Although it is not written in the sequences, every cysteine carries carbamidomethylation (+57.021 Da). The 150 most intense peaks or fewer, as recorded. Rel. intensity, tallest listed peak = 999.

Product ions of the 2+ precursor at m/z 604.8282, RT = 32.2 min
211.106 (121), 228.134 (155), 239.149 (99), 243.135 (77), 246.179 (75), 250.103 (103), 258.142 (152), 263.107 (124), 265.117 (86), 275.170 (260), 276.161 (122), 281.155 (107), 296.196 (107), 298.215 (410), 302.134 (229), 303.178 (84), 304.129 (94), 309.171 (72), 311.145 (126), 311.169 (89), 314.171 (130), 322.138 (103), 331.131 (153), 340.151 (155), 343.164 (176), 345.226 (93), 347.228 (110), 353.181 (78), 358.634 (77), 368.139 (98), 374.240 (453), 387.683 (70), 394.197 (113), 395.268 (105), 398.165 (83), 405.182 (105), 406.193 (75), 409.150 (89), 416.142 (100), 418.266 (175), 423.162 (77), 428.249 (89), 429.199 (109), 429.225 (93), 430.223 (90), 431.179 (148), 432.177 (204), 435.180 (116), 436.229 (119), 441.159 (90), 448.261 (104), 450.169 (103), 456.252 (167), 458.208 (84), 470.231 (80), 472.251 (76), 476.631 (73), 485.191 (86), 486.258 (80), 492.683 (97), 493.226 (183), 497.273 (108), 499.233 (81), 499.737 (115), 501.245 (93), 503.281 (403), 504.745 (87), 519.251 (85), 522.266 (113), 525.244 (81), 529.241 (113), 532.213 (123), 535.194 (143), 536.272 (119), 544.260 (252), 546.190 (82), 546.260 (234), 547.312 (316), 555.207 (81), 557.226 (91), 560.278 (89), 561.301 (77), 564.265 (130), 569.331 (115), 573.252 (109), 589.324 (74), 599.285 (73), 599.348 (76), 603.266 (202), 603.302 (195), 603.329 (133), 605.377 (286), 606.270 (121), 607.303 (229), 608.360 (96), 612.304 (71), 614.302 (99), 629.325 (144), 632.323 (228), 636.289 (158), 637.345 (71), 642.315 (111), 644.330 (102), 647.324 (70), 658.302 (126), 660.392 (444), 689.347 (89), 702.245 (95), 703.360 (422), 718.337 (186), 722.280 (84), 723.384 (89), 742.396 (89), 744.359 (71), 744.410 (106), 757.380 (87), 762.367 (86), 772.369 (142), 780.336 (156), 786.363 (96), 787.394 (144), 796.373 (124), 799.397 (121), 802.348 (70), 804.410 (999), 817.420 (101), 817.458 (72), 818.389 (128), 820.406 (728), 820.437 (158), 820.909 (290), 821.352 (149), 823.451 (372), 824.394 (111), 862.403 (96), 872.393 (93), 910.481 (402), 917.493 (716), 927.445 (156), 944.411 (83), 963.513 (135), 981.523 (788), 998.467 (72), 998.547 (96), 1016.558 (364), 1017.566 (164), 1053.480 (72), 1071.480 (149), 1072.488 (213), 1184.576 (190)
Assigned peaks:
- 246.18: y2 +VK
- 347.23: y3 +T
- 418.27: y4 +A
- 547.31: y5 +E
- 660.39: y6 +L
- 823.45: y7 +Y
- 910.48: y8 +S
- 981.52: y9 +A
- 228.13: b2 +VQ
- 963.51: y9-H2O
- 211.11: b2-NH3
Rank 1: VQASYLEATVK
How sure: firm, 99%
Could also be: -
Bonds covered: 8 of 10
Stretches of unproven order: V1-Q2, V10-K11

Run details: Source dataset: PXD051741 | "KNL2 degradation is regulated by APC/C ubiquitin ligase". Sample organism: Arabidopsis thaliana. Sample conditions: extract: IgG bead affinity purification, in-gel tryptic digest. Digestion protease: trypsin. Run on maXis.